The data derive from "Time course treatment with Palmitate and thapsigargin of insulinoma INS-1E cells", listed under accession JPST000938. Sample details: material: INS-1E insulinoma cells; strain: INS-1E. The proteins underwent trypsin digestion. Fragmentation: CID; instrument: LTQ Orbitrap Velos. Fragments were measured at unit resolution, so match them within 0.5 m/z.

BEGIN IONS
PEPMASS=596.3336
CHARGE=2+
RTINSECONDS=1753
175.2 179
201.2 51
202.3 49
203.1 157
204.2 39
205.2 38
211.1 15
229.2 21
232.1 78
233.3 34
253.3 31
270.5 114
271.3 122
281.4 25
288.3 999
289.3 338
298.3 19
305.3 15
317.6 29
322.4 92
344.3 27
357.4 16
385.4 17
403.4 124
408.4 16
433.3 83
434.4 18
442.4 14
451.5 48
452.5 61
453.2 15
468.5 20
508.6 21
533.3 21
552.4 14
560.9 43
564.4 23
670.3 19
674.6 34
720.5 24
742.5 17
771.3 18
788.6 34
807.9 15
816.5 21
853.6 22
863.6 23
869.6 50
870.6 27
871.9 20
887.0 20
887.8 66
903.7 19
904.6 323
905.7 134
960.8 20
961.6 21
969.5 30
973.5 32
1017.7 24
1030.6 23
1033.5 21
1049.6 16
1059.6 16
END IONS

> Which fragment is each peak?
175.2 = y1 | 288.3 = y2 | 403.4 = y3 | 433.3 = b1 | 674.6 = b3 | 904.6 = b5 | 1017.7 = b6 | 271.3 = y2-17 | 533.3 = a2 | 434.4 = b1 13C | 905.7 = b5 13C

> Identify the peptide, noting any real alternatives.
[iTRAQ8plex]-QQLDDLR
How sure: confident

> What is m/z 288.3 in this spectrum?
The annotation at m/z 288.3 is y2, which stands for the last 2 residues (LR), charge 1+.

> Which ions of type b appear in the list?
b1, b3, b5 and b6.